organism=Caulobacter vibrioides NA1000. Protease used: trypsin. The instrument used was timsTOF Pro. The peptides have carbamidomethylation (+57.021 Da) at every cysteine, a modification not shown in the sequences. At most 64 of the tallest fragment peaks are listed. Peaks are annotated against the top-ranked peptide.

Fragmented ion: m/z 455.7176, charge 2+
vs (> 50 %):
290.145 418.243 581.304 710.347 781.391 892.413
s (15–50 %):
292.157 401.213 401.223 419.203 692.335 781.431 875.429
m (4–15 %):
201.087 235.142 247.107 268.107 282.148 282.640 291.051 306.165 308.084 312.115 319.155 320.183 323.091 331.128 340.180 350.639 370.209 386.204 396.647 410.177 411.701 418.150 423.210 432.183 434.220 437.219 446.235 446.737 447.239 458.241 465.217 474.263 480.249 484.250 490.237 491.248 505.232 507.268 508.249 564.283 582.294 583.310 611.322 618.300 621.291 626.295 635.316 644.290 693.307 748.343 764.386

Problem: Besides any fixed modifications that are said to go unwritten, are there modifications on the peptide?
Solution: No reportable modification.

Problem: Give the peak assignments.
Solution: 290.145 -> y2+, 418.243 -> y3+, 581.304 -> y4+, 710.347 -> y5+, 781.391 -> y6+, 201.087 -> b2+, 621.291 -> b5+, 401.213 -> y3-NH3+, 564.283 -> y4-NH3+, 282.148 -> y4-H2O++, 282.640 -> y4-NH3++, 692.335 -> y5-H2O+, 312.115 -> b3-H2O+

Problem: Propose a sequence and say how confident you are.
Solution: EAEYKDR [99%]

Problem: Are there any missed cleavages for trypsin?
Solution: Cleavage was missed after K5, for a total of 1.

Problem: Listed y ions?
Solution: y2, y3, y4, y5 and y6.

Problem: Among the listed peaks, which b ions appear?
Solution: b2 and b5.

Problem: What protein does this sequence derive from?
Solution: Propionyl-CoA carboxylase beta chain (CCNA_02054, A0A0H3CB02), residues 454 to 460.